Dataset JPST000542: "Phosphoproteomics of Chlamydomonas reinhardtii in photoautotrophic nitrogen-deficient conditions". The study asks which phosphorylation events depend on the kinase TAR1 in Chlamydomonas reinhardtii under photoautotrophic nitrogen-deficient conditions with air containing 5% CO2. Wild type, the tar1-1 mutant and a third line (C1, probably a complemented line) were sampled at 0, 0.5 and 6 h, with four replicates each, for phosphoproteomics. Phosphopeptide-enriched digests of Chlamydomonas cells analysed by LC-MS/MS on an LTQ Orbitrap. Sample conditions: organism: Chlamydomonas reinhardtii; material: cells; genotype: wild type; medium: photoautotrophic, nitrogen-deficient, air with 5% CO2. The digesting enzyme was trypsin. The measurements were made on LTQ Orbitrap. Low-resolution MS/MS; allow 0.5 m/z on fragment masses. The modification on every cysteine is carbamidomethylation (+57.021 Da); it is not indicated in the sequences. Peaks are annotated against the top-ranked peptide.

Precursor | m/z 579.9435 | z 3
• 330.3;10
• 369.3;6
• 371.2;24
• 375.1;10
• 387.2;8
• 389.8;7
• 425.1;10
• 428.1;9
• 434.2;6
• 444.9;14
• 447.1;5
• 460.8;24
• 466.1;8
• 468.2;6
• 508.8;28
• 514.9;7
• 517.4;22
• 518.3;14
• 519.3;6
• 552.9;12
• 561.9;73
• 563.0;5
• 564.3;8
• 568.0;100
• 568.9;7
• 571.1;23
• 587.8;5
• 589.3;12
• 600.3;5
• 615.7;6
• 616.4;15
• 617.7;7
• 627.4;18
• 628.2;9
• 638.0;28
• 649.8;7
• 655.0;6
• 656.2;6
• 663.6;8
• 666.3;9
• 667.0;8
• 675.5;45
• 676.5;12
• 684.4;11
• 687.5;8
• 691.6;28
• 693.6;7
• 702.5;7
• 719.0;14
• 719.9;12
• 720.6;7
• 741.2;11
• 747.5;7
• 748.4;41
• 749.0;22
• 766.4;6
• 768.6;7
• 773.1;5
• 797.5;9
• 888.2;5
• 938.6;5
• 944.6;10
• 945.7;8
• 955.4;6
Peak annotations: y3 (371.2) | b6 (387.2) | y4 (428.1) | b12²⁺ (434.2) | b13-H2O²⁺ (460.8) | b7-H2O (466.1) | b14-H2O²⁺ (517.4) | b15-H2O²⁺ (552.9) | b15²⁺ (561.9) | y7-H3PO4 (589.3) | y6 (616.4) | y14²⁺ (628.2) | b18-H2O²⁺ (675.5) | b18²⁺ (684.4) | y7 (687.5) | y17-H3PO4²⁺ (691.6) | y8-H3PO4 (702.5) | b19-H3PO4²⁺ (719.0) | b20-H3PO4²⁺ (747.5) | y19-H3PO4²⁺ (748.4) | y19²⁺ (797.5) | b13 (938.6)
Proposed sequence: GSGGGAPAAAVAALASTGS[Phospho]GK
ID confidence: high
Alternative assignments: GSGGGAPAAAVAALAS[Phospho]TGSGK (very low)
Localization is not certain.
Precursor mass error: -0.4 ppm | Matched intensity: 44% | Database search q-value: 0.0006 | Order taken from the database: G1-S2, G3-A6, A8-A12, S16-T17, S19-K21